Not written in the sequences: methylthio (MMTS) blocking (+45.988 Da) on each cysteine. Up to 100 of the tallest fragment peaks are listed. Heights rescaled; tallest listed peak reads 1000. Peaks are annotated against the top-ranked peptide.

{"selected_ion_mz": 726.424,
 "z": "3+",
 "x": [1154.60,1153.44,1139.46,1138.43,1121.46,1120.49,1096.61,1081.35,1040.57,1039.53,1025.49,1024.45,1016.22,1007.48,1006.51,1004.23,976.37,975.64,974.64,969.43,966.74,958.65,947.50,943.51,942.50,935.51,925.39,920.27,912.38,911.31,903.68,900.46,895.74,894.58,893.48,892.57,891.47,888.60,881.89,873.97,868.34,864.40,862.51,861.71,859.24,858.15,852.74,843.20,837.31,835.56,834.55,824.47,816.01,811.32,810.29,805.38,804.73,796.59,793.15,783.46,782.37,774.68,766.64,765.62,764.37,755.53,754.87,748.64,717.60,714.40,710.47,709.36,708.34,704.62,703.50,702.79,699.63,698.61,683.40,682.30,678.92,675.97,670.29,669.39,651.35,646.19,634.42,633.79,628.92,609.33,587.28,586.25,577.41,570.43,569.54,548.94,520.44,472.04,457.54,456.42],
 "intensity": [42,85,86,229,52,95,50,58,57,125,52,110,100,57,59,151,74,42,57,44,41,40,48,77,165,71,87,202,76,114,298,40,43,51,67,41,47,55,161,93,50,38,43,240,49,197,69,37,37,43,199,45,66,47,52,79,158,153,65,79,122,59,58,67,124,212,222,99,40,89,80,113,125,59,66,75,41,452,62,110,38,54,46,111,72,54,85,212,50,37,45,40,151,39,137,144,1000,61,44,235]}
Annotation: 682.30 is y6, 942.50 is y8, 1039.53 is y9, 520.44 is y9^2+, 1096.61 is y10, 548.94 is y10^2+, 1153.44 is y11, 577.41 is y11^2+, 633.79 is y12^2+, 698.61 is y13^2+, 754.87 is y14^2+, 903.68 is y17^2+, 1004.23 is y20^2+, 669.39 is b8, 782.37 is b9, 911.31 is b10, 1024.45 is b11, 1138.43 is b13, 748.64 is b16^2+, 804.73 is b17^2+, 861.71 is b18^2+, 1016.22 is b21^2+, 764.37 is b9-18, 1120.49 is b13-18, 456.42 is y4 or b10^2+, 569.54 is y5 or b13^2+, 670.29 is b8 iso1, 683.40 is y6 iso1, 783.46 is b9 iso1, 912.38 is b10 iso1, 943.51 is y8 iso1, 1025.49 is b11 iso1, 1040.57 is y9 iso1, 1121.46 is b13-18 iso1, 1139.46 is b13 iso1, 1154.60 is y11 iso1
Proposed sequence: GLGGSPSLLEIGGPPYLLPLVK (99%)
Modified residues: none; Theoretical neutral mass: 2176.2507 Da; Bonds covered: 13 of 21; Species: Bemisia tabaci; Measured neutral mass: 2176.250 Da; Order taken from the database: G1-L2, G3-S5, P6-L8, P15-Y16, P19-V21

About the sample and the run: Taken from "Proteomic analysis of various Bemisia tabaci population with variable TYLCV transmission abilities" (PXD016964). The sample is from Bemisia tabaci. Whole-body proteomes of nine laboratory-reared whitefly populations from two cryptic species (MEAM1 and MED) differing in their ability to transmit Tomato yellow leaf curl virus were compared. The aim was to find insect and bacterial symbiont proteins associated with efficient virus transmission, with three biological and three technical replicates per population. Recorded for this sample: material: whole adult insects; medium: cotton seedlings. Proteolytic enzyme: trypsin. Mass spectrometer used: LTQ Orbitrap Velos. Fragments were measured at unit resolution, so match them within 0.5 m/z.